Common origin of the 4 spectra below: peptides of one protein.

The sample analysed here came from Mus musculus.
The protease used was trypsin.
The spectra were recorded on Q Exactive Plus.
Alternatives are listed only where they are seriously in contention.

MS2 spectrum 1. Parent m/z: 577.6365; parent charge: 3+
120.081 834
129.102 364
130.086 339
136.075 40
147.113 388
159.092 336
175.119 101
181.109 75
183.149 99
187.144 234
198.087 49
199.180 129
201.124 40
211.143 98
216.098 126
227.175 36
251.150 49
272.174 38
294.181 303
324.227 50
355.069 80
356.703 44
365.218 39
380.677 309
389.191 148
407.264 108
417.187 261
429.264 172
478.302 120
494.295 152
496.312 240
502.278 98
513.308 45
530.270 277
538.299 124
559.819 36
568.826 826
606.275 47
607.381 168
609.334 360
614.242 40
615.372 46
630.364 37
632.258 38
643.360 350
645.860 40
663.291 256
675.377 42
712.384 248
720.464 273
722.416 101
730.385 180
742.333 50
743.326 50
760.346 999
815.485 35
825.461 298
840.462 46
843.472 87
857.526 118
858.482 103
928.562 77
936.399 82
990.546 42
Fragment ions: 120.081 = imm. F | 129.102 = y1-H2O+ | 130.086 = y1-NH3+ | 147.113 = y1+ | 183.149 = a2+ | 211.143 = b2+ | 324.227 = b3+ | 380.677 = y7++ | 407.264 = b4-H2O+ | 478.302 = b5-H2O+ | 496.312 = b5+ | 606.275 = y5+ | 614.242 = PGSENE internal | 663.291 = y6+ | 742.333 = y7-H2O+ | 743.326 = y7-NH3+ | 760.346 = y7+ | 840.462 = b8-H2O+
Top candidate: PLLTAFSQLPGSENEK
Confidence: 0.99

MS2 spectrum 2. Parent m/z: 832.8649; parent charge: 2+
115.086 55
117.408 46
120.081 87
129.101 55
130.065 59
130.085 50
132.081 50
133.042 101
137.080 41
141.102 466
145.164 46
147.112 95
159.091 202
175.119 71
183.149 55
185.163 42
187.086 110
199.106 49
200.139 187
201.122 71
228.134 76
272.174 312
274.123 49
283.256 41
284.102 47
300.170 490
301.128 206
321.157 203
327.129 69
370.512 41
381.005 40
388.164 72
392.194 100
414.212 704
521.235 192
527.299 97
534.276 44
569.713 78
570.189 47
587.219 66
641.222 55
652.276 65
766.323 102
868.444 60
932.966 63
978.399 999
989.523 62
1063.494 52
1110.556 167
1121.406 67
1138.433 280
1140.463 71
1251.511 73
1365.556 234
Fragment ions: 129.101 = y1-H2O+ | 130.085 = y1-NH3+ | 133.042 = imm. C(cam) | 147.112 = y1+ | 159.091 = imm. W | 200.139 = NL-CO internal | 228.134 = NL internal | 272.174 = a2+ | 274.123 = LC[Carbamidomethyl] internal | 300.170 = b2+ | 301.128 = WN internal | 321.157 = y2+ | 327.129 = PDN internal | 388.164 = NLC[Carbamidomethyl] internal | 392.194 = y3+ | 414.212 = b3+ | 521.235 = y4+ | 527.299 = b4+ | 569.713 = y9++ | 652.276 = y5+ | 766.323 = y6+ | 978.399 = y8+ | 1121.406 = y9-NH3+ | 1138.433 = y9+ | 1251.511 = y10+ | 1365.556 = y11+
Top candidate: LWNLC[Carbamidomethyl]PDNMEAC[Propionamide]K
Confidence: 0.90

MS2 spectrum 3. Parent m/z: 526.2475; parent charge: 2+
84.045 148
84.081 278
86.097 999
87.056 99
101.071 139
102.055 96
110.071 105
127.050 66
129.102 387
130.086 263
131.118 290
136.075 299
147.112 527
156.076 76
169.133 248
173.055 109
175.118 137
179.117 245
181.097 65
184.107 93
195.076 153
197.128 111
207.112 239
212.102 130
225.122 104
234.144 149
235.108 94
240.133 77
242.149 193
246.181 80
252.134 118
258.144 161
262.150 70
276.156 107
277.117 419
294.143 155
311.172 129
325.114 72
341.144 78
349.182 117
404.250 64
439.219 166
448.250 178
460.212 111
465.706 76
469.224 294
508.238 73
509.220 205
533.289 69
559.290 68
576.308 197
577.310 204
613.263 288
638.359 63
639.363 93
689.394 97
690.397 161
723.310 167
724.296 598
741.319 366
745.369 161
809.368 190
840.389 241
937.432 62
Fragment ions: 84.045 = imm. E-H2O | 84.081 = imm. K-NH3 | 87.056 = a1+ | 101.071 = imm. Q | 102.055 = imm. E | 129.102 = y1-H2O+ | 130.086 = y1-NH3+ | 136.075 = imm. Y | 147.112 = y1+ | 184.107 = a2+ | 195.076 = b2-NH3+ | 212.102 = b2+ | 258.144 = y2-H2O+ | 276.156 = y2+ | 294.143 = b3-NH3+ | 311.172 = b3+ | 439.219 = y3+ | 469.224 = y7++ | 613.263 = y4+ | 723.310 = y5-H2O+ | 724.296 = y5-NH3+ | 741.319 = y5+ | 840.389 = y6+ | 937.432 = y7+
Top candidate: NPVQC[Propionamide]YEK
Confidence: 0.90

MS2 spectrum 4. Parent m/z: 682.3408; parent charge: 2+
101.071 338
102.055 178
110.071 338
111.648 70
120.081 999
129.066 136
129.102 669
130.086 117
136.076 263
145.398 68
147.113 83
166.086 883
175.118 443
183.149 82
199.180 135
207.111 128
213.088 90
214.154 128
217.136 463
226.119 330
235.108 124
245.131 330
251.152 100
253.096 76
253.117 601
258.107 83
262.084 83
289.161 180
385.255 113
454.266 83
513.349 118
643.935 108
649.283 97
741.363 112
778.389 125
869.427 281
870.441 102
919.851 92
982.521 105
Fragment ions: 101.071 = imm. Q | 102.055 = imm. E | 120.081 = imm. F | 166.086 = y1+ | 226.119 = b2-H2O+ | 235.108 = y2-H2O+ | 253.117 = y2+ | 454.266 = b4+ | 741.363 = b7+ | 869.427 = b8+ | 982.521 = b9+
Top candidate: DKPITGEQIESF
Confidence: 0.99

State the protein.
THO complex subunit 1 (Thoc1, Q8R3N6).

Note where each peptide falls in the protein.
PLLTAFSQLPGSENEK (32-47), NPVQCYEK (247-254), LWNLCPDNMEACK (441-453), DKPITGEQIESF (566-577).

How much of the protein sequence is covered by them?
Together they cover 49 out of 657 residues (7%).